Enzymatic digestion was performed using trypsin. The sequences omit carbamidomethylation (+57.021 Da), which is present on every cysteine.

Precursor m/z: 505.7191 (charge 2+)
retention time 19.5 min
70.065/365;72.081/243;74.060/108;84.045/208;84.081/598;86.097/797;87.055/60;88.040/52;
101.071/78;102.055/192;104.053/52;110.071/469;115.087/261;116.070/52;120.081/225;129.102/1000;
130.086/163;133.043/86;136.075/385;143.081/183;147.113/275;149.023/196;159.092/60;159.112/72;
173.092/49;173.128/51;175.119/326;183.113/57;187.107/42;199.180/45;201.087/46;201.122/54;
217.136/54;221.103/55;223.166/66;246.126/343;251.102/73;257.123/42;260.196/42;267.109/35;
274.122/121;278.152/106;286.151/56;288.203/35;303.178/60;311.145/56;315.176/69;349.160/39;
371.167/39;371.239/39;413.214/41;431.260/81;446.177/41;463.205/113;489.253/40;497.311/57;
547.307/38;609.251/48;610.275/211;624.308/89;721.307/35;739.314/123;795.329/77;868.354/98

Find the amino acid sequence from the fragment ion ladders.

Taking the precursor at m/z 505.7191 with its charge of 2+, we get a neutral mass of 1009.424 Da.

Reading the y ions from the C-terminus, with water plus a proton (19.018) as the start:
y1 175.119: +156.101 = R
y2 303.178: +128.059 = Q
y3 463.205: +160.027 = C(+57.02)
y4 610.275: +147.070 = F
y5 739.314: +129.039 = E
y6 868.354: +129.040 = E
End of the y ladder to MH+: 142.08 = maybe A + A

What the steps support is <gap 142.08>EEFCQR; they leave the rest open.

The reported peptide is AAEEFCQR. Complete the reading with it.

AA accounts for the 142.08 gap (calc. 142.074).
Calculated mass 1009.429 Da; observed 1009.424 Da.

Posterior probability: 99%
Fragment matches: {"84.045": "immonium E-H2O", "101.071": "immonium Q", "102.055": "immonium E", "115.087": "a2+", "120.081": "immonium F", "133.043": "immonium C(cam)", "143.081": "b2+", "175.119": "y1+", "286.151": "y2-NH3+", "303.178": "y2+", "446.177": "y3-NH3+", "463.205": "y3+", "610.275": "y4+", "721.307": "y5-H2O+", "739.314": "y5+", "868.354": "y6+"}